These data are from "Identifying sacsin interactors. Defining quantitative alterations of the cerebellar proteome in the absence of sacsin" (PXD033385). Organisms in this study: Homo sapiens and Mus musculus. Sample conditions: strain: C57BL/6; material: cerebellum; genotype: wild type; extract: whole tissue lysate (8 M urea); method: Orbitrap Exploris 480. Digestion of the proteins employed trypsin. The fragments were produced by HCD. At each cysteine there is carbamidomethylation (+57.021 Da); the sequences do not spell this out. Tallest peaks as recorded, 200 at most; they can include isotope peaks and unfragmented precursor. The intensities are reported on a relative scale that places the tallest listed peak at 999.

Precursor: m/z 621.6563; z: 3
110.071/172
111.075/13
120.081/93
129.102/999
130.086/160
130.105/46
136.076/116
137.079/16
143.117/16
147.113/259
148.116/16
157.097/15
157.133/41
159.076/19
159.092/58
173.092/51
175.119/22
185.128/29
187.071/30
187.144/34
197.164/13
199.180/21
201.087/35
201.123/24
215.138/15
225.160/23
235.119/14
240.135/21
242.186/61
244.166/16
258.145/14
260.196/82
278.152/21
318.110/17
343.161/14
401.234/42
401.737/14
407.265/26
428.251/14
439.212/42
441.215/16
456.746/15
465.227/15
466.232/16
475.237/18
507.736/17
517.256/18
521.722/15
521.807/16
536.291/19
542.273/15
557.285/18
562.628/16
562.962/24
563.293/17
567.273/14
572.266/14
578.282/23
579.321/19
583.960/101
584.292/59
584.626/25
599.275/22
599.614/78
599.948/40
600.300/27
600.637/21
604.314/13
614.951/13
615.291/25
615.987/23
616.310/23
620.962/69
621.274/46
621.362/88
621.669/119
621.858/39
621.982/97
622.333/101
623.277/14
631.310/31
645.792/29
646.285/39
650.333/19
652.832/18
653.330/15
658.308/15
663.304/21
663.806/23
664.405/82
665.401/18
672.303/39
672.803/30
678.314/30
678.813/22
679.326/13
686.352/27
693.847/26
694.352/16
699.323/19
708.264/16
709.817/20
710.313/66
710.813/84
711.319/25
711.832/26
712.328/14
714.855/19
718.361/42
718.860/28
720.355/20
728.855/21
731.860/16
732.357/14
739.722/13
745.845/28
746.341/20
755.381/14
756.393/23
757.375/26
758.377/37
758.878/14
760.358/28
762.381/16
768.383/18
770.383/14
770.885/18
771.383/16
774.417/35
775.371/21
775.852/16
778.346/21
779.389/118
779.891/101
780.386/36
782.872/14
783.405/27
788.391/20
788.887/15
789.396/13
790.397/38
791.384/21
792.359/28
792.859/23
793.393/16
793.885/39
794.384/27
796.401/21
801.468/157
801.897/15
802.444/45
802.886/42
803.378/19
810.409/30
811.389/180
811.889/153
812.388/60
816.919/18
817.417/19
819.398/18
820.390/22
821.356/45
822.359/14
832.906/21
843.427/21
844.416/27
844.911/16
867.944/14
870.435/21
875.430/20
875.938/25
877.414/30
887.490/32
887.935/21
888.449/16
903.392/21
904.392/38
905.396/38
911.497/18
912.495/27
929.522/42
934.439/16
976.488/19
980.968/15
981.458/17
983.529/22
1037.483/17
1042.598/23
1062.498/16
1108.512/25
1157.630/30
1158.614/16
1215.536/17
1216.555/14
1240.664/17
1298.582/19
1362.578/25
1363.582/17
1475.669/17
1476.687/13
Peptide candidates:
* LKGEMM[Oxidation]DLQHGSLFLK - weak, 50%
* LKGEM[Oxidation]MDLQHGSLFLK - weak, 50%
Protein match: L-lactate dehydrogenase A chain (Ldha, P06151)
Species: Mus musculus
Observed mass: 1861.947 Da
Assignments under the best match: 147.113 y1, 260.196 y2, 407.265 y3, 664.405 y6, 801.468 y7, 401.234 y7^2, 929.522 y8, 1042.598 y9, 521.807 y9^2, 1157.630 y10, 579.321 y10^2, 652.832 y11^2, 718.361 y12^2, 782.872 y13^2, 811.389 y14^2, 875.430 y15^2, 583.960 y15^3, 242.186 b2, 428.251 b4, 821.356 b7, 934.439 b8, 1062.498 b9, 672.303 b12^2, 728.855 b13^2, 129.102 y1-H2O, 130.086 y1-NH3, 911.497 y8-H2O, 912.495 y8-NH3, 456.746 y8-NH3^2, 1240.664 y11-CH4SO, 779.389 y14-CH4SO^2, 802.886 y14-NH3^2, 225.160 b2-NH3, 542.273 b5-NH3, 870.435 b8-CH4SO, 663.304 b12-H2O^2, 663.806 b12-NH3^2, 793.393 b14-H2O^2, 793.885 b14-NH3^2, 615.987 precursor-NH3^3, 240.135 GSL-H2O internal, 258.145 GSL internal, 318.110 GEM internal, 110.071 imm H, 120.081 imm F, 111.075 imm H+i, 130.105 y1-H2O+i, 148.116 y1+i, 401.737 y7^2+i, 584.292 y15^3+i, 584.626 y15^3+2i, 653.330 y11^2+i, 672.803 b12^2+i, 718.860 y12^2+i, 779.891 y14-CH4SO^2+i, 780.386 y14-CH4SO^2+2i, 794.384 b14-NH3^2+i, 811.889 y14^2+i, 812.388 y14^2+2i, 822.359 b7+i, 875.938 y15^2+i